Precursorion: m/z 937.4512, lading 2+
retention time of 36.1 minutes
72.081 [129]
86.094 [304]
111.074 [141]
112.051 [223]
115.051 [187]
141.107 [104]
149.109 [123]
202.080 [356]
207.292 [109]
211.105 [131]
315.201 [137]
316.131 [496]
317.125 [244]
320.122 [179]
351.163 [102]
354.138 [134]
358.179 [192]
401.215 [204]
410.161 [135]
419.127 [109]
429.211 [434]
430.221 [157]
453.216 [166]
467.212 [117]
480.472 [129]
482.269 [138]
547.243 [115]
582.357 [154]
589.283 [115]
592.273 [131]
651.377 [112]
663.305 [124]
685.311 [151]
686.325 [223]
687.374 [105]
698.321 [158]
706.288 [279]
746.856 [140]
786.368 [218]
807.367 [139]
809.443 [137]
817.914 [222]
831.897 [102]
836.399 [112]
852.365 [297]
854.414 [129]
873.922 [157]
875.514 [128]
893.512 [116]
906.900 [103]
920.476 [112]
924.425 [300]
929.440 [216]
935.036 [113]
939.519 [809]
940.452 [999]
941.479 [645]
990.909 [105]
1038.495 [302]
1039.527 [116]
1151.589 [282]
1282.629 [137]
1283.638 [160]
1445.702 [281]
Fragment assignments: {"86.094": "Imm-L/I", "202.080": "b2+", "316.131": "b3+", "401.215": "a4+", "429.211": "b4+", "592.273": "b5+", "651.377": "y5+", "706.288": "b6-NH3+", "809.443": "y7+", "836.399": "b7+", "1038.495": "y9+", "1151.589": "y10+", "1282.629": "y11+", "1283.638": "y11+ isotope", "1445.702": "y12+"}
Peptide candidates: {"NSNIYMINDGTYDLLK": "99%"}
Matched intensity: 28%
Cleavages seen: 8 of 15
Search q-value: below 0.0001
Source protein: Helicase HerA central domain-containing protein (PP_4448, Q88EL4)
Position in protein: 282-297
Organism: Pseudomonas putida
Stretches of unproven order: N1-S2, N8-D9, G10-T11, Y12-K16

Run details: Sample source (organism): Pseudomonas putida KT2440. Proteolysis: trypsin. Measured on 6550 iFunnel Q-TOF LC/MS.